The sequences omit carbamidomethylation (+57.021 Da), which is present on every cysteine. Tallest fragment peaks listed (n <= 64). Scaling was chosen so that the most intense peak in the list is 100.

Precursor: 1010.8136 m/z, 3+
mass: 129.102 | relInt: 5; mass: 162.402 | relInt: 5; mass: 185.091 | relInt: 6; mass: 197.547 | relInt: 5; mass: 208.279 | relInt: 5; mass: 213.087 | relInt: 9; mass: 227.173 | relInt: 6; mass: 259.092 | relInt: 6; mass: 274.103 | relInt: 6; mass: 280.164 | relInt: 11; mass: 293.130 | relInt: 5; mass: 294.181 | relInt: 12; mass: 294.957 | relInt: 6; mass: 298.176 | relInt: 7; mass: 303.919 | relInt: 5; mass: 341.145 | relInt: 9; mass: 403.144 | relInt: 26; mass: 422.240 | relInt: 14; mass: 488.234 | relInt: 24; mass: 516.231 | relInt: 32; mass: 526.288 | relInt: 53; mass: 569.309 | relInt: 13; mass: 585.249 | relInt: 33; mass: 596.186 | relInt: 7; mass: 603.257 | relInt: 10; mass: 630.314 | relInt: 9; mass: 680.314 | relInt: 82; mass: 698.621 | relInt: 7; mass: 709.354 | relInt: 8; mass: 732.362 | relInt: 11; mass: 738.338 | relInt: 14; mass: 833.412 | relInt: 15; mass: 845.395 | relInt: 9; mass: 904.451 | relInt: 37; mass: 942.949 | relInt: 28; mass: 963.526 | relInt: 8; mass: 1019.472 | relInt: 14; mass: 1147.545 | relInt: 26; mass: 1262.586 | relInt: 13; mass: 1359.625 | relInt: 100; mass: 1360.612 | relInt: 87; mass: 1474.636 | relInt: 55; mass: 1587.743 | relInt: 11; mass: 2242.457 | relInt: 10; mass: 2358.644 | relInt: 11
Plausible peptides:
1. SGEEISIEVSNPSLLDPDQDATYFGAFK picked at isotope +1	very likely, 90%
PTMs: none
Chemical formula: C134H201N31O49
Calculated mass: 3028.4189 Da
Share of listed intensity explained: 78%
Organism: Homo sapiens
Measured neutral mass: 3029.419 Da (M+1 peak)
Order taken from the database: S1-E3, I7-E8, V9-N11, P12-L14, G25-A26, F27-K28
Fragment annotation:
129.10 → y1-H2O
185.09 → PS internal
213.09 → DP internal
227.17 → LL internal
259.09 → EE internal
274.10 → b3
280.16 → PSL-H2O internal
294.18 → y2
298.18 → PSL internal
341.15 → PDQ internal
403.14 → b4
422.24 → y4
488.23 → a5
516.23 → b5
526.29 → PSLLD internal
569.31 → y5
585.25 → b6-H2O
603.26 → b6
680.31 → y12^2
732.36 → y6
833.41 → y7
845.40 → b8
904.45 → y8
942.95 → y17^2
1019.47 → y9
1147.55 → y10
1262.59 → y11
1359.63 → y12
1474.64 → y13
1587.74 → y14

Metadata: The sample derives from Homo sapiens. The peptides result from digestion with trypsin. Which fragmentation method? HCD.